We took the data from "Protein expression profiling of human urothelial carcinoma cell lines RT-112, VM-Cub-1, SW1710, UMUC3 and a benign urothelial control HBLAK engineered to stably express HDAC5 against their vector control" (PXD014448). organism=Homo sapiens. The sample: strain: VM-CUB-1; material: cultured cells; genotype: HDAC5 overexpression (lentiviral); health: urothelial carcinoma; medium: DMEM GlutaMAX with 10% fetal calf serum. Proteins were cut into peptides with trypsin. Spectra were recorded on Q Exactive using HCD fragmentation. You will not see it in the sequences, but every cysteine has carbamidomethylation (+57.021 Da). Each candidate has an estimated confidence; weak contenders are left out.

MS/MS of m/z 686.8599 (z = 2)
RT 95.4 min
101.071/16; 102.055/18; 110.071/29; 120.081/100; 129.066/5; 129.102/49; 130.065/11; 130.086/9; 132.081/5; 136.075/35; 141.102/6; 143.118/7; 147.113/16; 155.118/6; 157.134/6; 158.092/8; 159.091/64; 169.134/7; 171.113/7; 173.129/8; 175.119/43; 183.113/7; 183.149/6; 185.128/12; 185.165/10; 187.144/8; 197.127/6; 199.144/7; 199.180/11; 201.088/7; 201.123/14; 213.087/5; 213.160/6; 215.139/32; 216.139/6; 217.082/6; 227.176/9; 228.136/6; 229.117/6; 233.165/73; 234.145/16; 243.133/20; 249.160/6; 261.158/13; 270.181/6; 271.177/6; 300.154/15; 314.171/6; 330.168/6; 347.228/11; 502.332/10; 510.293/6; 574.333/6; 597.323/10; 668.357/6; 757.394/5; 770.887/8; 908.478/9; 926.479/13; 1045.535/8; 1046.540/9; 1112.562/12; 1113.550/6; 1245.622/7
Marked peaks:
147.113  y1
234.145  y2
347.228  y3
510.293  y4
597.323  y5
926.479  y8
1112.562  y9
261.158  b2
129.102  y1-H2O
130.086  y1-NH3
908.478  y8-H2O
233.165  a2
173.129  IS-CO internal
183.113  IS-H2O internal
201.123  IS internal
215.139  EI-CO internal
217.082  SE internal
243.133  EI internal
330.168  SEI internal
102.055  immonium E
120.081  immonium F
136.075  immonium Y
159.091  immonium W
Candidates, best first:
* FIWSEISYLSK, secure, 99%
Calculated monoisotopic mass: 1371.7075 Da; Mass error: -1.6 ppm; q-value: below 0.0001; From protein: Alpha-mannosidase 2 (MAN2A1, Q16706); Species: Homo sapiens; Stretches of unproven order: F1-I2, S4-I6